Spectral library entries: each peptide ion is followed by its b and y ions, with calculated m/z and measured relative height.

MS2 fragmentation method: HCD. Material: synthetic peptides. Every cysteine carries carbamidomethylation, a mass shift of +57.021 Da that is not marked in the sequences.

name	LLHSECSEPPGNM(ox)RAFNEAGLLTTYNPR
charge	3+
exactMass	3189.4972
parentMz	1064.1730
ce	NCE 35
│ 质荷比 │ 相对强度 │ 归属 │
│ 175.119 │ 12 │ y1 │
│ 272.172 │ 26 │ y2 │
│ 364.234 │ 100 │ b3 │
│ 451.266 │ 18 │ b4 │
│ 580.309 │ 12 │ b5 │
│ 650.326 │ 9 │ y5 │
│ 740.340 │ 13 │ b6 │
│ 751.373 │ 11 │ y6 │
│ 827.372 │ 9 │ b7 │
│ 864.457 │ 12 │ y7 │
│ 956.414 │ 26 │ b8 │
│ 1034.563 │ 12 │ y9 │
│ 1053.467 │ 11 │ b9 │
│ 1069.526 │ 12 │ y19 2+ │
│ 1105.600 │ 12 │ y10 │
│ 1118.052 │ 30 │ y20 2+ │

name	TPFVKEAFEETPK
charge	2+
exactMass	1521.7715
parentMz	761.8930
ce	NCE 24
│ 质荷比 │ 相对强度 │ 归属 │
│ 147.113 │ 33 │ y1 │
│ 244.166 │ 97 │ y2 │
│ 346.176 │ 50 │ b3 │
│ 445.245 │ 39 │ b4 │
│ 474.256 │ 36 │ y4 │
│ 662.843 │ 78 │ y11 2+ │
│ 711.369 │ 89 │ y12 2+ │
│ 950.447 │ 100 │ y8 │
│ 1078.542 │ 63 │ y9 │
│ 1178.573 │ 53 │ b10 │
│ 1279.620 │ 42 │ b11 │

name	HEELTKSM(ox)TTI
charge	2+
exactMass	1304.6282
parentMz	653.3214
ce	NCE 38
│ 质荷比 │ 相对强度 │ 归属 │
│ 132.102 │ 19 │ y1 │
│ 233.150 │ 30 │ y2 │
│ 267.109 │ 100 │ b2 │
│ 396.151 │ 28 │ b3 │
│ 509.235 │ 30 │ b4 │
│ 610.283 │ 29 │ b5 │
│ 738.378 │ 17 │ b6 │
│ 797.407 │ 22 │ y7 │

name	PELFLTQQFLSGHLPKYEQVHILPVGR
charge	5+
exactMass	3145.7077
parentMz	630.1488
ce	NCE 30
│ 质荷比 │ 相对强度 │ 归属 │
│ 175.119 │ 4 │ y1 │
│ 214.634 │ 3 │ y4 2+ │
│ 227.103 │ 26 │ b2 │
│ 232.140 │ 1 │ y2 │
│ 331.209 │ 1 │ y3 │
│ 340.187 │ 37 │ b3 │
│ 396.248 │ 20 │ y7 2+ │
│ 428.262 │ 42 │ y4 │
│ 445.782 │ 3 │ y8 2+ │
│ 487.255 │ 46 │ b4 │
│ 509.811 │ 3 │ y9 2+ │
│ 512.628 │ 5 │ y13 3+ │
│ 541.346 │ 40 │ y5 │
│ 574.333 │ 5 │ y10 2+ │
│ 596.009 │ 4 │ y15 3+ │
│ 600.339 │ 41 │ b5 │
│ 615.016 │ 13 │ y16 3+ │
│ 644.027 │ 54 │ y17 3+ │
│ 654.430 │ 30 │ y6 │
│ 655.864 │ 7 │ y11 2+ │
│ 681.721 │ 58 │ y18 3+ │
│ 701.387 │ 14 │ b6 │
│ 719.912 │ 5 │ y12 2+ │
│ 730.744 │ 62 │ y19 3+ │
│ 768.438 │ 100 │ y13 2+ │
│ 773.430 │ 22 │ y20 3+ │
│ 791.489 │ 26 │ y7 │
│ 806.430 │ 3 │ b14 2+ │
│ 816.117 │ 2 │ y21 3+ │
│ 824.980 │ 13 │ y14 2+ │
│ 829.445 │ 9 │ b7 │
│ 849.799 │ 2 │ y22 3+ │
│ 890.557 │ 4 │ y8 │
│ 893.510 │ 3 │ y15 2+ │
│ 922.021 │ 5 │ y16 2+ │
│ 939.509 │ 2 │ b24 3+ │
│ 957.504 │ 8 │ b8 │
│ 965.536 │ 9 │ y17 2+ │
│ 1018.616 │ 3 │ y9 │
│ 1022.079 │ 3 │ y18 2+ │
│ 1147.658 │ 1 │ y10 │
│ 1310.722 │ 1 │ y11 │
│ 1535.869 │ 1 │ y13 │

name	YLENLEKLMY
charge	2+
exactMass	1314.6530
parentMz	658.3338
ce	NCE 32
│ 质荷比 │ 相对强度 │ 归属 │
│ 182.081 │ 92 │ y1 │
│ 277.155 │ 100 │ b2 │
│ 313.122 │ 46 │ y2 │
│ 406.197 │ 21 │ b3 │
│ 426.206 │ 3 │ y3 │
│ 502.277 │ 17 │ b8 2+ │
│ 520.240 │ 18 │ b4 │
│ 554.301 │ 44 │ y4 │
│ 633.324 │ 24 │ b5 │
│ 683.343 │ 35 │ y5 │
│ 762.367 │ 20 │ b6 │
│ 796.427 │ 15 │ y6 │
│ 890.462 │ 24 │ b7 │
│ 910.470 │ 26 │ y7 │
│ 1003.546 │ 58 │ b8 │
│ 1039.513 │ 39 │ y8 │
│ 1134.586 │ 11 │ b9 │
│ 1152.597 │ 8 │ y9 │

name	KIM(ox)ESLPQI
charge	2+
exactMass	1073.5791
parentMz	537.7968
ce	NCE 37
│ 质荷比 │ 相对强度 │ 归属 │
│ 132.102 │ 23 │ y1 │
│ 242.186 │ 2 │ b2 │
│ 260.160 │ 13 │ y2 │
│ 303.152 │ 3 │ b5 2+ │
│ 357.213 │ 42 │ y3 │
│ 389.222 │ 7 │ b3 │
│ 470.297 │ 1 │ y4 │
│ 518.264 │ 10 │ b4 │
│ 605.296 │ 28 │ b5 │
│ 718.380 │ 100 │ b6 │
│ 815.433 │ 3 │ b7 │
│ 943.492 │ 5 │ b8 │

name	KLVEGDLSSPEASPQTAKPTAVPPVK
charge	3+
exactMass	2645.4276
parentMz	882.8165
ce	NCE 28
│ 质荷比 │ 相对强度 │ 归属 │
│ 147.113 │ 6 │ y1 │
│ 242.186 │ 5 │ b2 │
│ 341.255 │ 7 │ b3 │
│ 343.234 │ 9 │ y3 │
│ 404.750 │ 3 │ y8 2+ │
│ 440.287 │ 100 │ y4 │
│ 468.797 │ 4 │ y9 2+ │
│ 470.297 │ 8 │ b4 │
│ 578.298 │ 4 │ b11 2+ │
│ 642.346 │ 8 │ b6 │
│ 657.333 │ 3 │ b13 2+ │
│ 667.396 │ 35 │ y13 2+ │
│ 710.912 │ 8 │ y14 2+ │
│ 746.430 │ 4 │ y15 2+ │
│ 755.430 │ 9 │ b7 │
│ 808.493 │ 36 │ y8 │
│ 842.462 │ 9 │ b8 │
│ 859.478 │ 15 │ y17 2+ │
│ 902.994 │ 10 │ y18 2+ │
│ 929.494 │ 23 │ b9 │
│ 936.588 │ 8 │ y9 │
│ 946.510 │ 7 │ y19 2+ │
│ 1003.052 │ 12 │ y20 2+ │
│ 1007.625 │ 6 │ y10 │
│ 1054.547 │ 3 │ b21 2+ │
│ 1089.076 │ 10 │ y22 2+ │
│ 1104.081 │ 13 │ b22 2+ │
│ 1108.672 │ 8 │ y11 │
│ 1153.597 │ 11 │ y23 2+ │
│ 1155.589 │ 8 │ b11 │
│ 1203.132 │ 8 │ y24 2+ │
│ 1226.626 │ 8 │ b12 │
│ 1236.731 │ 3 │ y12 │
│ 1259.674 │ 4 │ y25 2+ │
│ 1313.658 │ 20 │ b13 │
│ 1333.784 │ 18 │ y13 │
│ 1420.816 │ 5 │ y14 │
│ 1710.854 │ 3 │ b17 │

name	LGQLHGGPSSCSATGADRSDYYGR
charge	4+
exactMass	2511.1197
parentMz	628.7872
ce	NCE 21
│ 质荷比 │ 相对强度 │ 归属 │
│ 171.113 │ 4 │ b2 │
│ 299.171 │ 3 │ b3 │
│ 380.709 │ 3 │ b8 2+ │
│ 420.858 │ 5 │ y11 3+ │
│ 424.225 │ 8 │ b9 2+ │
│ 444.537 │ 2 │ y12 3+ │
│ 467.741 │ 10 │ b10 2+ │
│ 473.548 │ 3 │ y13 3+ │
│ 516.231 │ 3 │ y8 2+ │
│ 526.892 │ 20 │ y14 3+ │
│ 547.756 │ 13 │ b11 2+ │
│ 549.314 │ 4 │ b5 │
│ 551.749 │ 6 │ y9 2+ │
│ 555.902 │ 12 │ y15 3+ │
│ 558.267 │ 4 │ y4 │
│ 580.260 │ 54 │ y10 2+ │
│ 591.272 │ 14 │ b12 2+ │
│ 617.264 │ 11 │ y17 3+ │
│ 626.791 │ 16 │ b13 2+ │
│ 630.784 │ 100 │ y11 2+ │
│ 636.271 │ 1 │ y18 3+ │
│ 655.278 │ 3 │ y19 3+ │
│ 663.357 │ 6 │ b7 │
│ 666.302 │ 63 │ y12 2+ │
│ 677.314 │ 14 │ b14 2+ │
│ 700.964 │ 7 │ y20 3+ │
│ 709.818 │ 94 │ y13 2+ │
│ 738.659 │ 7 │ y21 3+ │
│ 781.345 │ 9 │ y22 3+ │
│ 789.834 │ 23 │ y14 2+ │
│ 800.352 │ 19 │ y23 3+ │
│ 833.350 │ 10 │ y15 2+ │
│ 847.442 │ 7 │ b9 │
│ 876.866 │ 5 │ y16 2+ │
│ 934.474 │ 7 │ b10 │
│ 1094.505 │ 3 │ b11 │

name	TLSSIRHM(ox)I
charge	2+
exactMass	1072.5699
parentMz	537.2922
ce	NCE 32
│ 质荷比 │ 相对强度 │ 归属 │
│ 215.139 │ 35 │ b2 │
│ 279.137 │ 5 │ y2 │
│ 302.171 │ 4 │ b3 │
│ 386.710 │ 4 │ y6 2+ │
│ 398.227 │ 15 │ b7 2+ │
│ 416.196 │ 4 │ y3 │
│ 430.226 │ 20 │ y7 2+ │
│ 471.745 │ 10 │ b8 2+ │
│ 486.768 │ 9 │ y8 2+ │
│ 572.297 │ 8 │ y4 │
│ 658.388 │ 6 │ b6 │
│ 685.381 │ 6 │ y5 │
│ 772.413 │ 16 │ y6 │
│ 795.447 │ 72 │ b7 │
│ 859.445 │ 100 │ y7 │

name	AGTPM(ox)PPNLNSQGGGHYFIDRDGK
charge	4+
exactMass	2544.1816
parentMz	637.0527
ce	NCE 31
│ 质荷比 │ 相对强度 │ 归属 │
│ 129.066 │ 8 │ b2 │
│ 147.113 │ 14 │ y1 │
│ 159.092 │ 11 │ y4 3+ │
│ 204.134 │ 22 │ y2 │
│ 230.114 │ 22 │ b3 │
│ 474.202 │ 21 │ b5 │
│ 475.262 │ 13 │ y4 │
│ 507.256 │ 10 │ y8 2+ │
│ 575.786 │ 12 │ y9 2+ │
│ 590.289 │ 18 │ y5 │
│ 632.807 │ 9 │ y11 2+ │
│ 658.985 │ 8 │ y18 3+ │
│ 661.318 │ 100 │ y12 2+ │
│ 691.336 │ 92 │ y19 3+ │
│ 703.373 │ 18 │ y6 │
│ 725.347 │ 25 │ y13 2+ │
│ 768.863 │ 87 │ y14 2+ │
│ 782.350 │ 15 │ b8 │
│ 825.885 │ 32 │ y15 2+ │
│ 850.442 │ 24 │ y7 │
│ 882.427 │ 15 │ y16 2+ │
│ 1013.505 │ 26 │ y8 │
│ 1036.501 │ 16 │ y19 2+ │